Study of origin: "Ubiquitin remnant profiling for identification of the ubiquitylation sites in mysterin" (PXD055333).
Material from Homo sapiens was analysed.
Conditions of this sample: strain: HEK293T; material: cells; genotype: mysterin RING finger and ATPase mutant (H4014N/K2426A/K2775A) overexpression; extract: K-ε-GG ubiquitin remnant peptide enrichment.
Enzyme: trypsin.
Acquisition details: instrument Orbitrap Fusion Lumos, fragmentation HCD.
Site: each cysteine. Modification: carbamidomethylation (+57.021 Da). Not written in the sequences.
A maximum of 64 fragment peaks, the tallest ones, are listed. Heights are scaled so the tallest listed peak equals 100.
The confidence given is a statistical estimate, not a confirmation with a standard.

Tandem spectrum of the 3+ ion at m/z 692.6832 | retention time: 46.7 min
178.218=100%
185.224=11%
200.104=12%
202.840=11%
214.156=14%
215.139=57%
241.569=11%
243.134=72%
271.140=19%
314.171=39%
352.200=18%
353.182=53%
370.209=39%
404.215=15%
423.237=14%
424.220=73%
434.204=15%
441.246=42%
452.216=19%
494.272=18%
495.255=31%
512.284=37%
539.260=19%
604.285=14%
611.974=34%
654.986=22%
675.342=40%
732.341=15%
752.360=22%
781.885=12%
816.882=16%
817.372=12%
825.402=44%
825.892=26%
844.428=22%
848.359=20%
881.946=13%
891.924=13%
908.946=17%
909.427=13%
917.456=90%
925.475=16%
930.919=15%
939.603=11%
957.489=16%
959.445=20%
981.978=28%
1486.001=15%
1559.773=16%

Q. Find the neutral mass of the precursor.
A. 2075.028 Da, i.e. (m/z − 1.00728) × 3.

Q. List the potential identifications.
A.
* LEALSVKEETKEDAEEKQ	99%

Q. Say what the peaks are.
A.
| m/z | ion |
|---|---|
| 917.456 | y16++ |
| 243.134 | b2 |
| 215.139 | a2 |
| 825.402 | y14++ |
| 314.171 | b3 |
| 611.974 | y16+++ |
| 981.978 | y17++ |
| 654.986 | y17+++ |
| 959.445 | y8-NH3 |
| 848.359 | y7 |
| 539.260 | y9++ |
| 908.946 | y16-NH3++ |
| 816.882 | y14-NH3++ |
| 404.215 | y3 |
| 732.341 | y12++ |
| 604.285 | y5 |
| 881.946 | y15++ |
| 781.885 | y13++ |